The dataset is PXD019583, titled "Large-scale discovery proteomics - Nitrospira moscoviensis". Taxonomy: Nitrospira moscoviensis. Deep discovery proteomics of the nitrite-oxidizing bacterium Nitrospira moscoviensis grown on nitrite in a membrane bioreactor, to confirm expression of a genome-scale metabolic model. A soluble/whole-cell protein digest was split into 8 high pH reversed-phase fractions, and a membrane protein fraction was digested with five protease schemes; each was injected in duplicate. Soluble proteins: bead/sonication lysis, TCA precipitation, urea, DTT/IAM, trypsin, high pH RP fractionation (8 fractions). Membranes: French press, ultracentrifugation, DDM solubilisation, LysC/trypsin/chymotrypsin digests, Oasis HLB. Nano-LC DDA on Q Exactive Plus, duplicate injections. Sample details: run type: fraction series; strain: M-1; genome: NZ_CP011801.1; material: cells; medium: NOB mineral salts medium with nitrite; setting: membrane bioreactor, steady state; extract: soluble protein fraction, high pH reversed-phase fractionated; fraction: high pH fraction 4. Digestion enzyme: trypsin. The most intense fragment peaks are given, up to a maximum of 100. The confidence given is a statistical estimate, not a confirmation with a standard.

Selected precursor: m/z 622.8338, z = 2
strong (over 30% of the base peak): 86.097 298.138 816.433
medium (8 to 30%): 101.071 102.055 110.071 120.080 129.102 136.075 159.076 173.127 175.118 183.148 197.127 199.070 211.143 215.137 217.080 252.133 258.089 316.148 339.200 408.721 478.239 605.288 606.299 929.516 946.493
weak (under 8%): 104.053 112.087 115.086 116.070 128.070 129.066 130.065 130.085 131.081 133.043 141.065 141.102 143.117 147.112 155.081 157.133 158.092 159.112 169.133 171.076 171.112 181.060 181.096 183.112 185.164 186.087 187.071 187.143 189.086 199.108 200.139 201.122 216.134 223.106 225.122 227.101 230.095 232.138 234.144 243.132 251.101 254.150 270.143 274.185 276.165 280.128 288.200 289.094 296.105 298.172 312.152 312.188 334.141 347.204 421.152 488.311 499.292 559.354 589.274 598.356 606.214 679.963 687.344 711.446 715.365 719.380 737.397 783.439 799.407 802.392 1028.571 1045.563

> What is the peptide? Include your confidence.
* ESVLPLQMATR, probability 0.99

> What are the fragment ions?
175.118 -> y1, 276.165 -> y2, 347.204 -> y3, 478.239 -> y4, 606.299 -> y5, 719.380 -> y6, 816.433 -> y7, 408.721 -> y7++, 929.516 -> y8, 217.080 -> b2, 316.148 -> b3, 158.092 -> y1-NH3, 589.274 -> y5-NH3, 799.407 -> y7-NH3, 199.070 -> b2-H2O, 298.138 -> b3-H2O, 102.055 -> a1, 189.086 -> a2, 183.148 -> int LP-CO, 211.143 -> int LP, 339.200 -> int PLQ, 86.097 -> imm. L/I, 101.071 -> imm. Q, 104.053 -> imm. M, 112.087 -> imm. R-NH3

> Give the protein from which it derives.
Heme-binding protein (NITMOv2_0998, A0A0K2G927), residues 40 to 50.

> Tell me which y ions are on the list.
y1, y2, y3, y4, y5, y6, y7 and y8.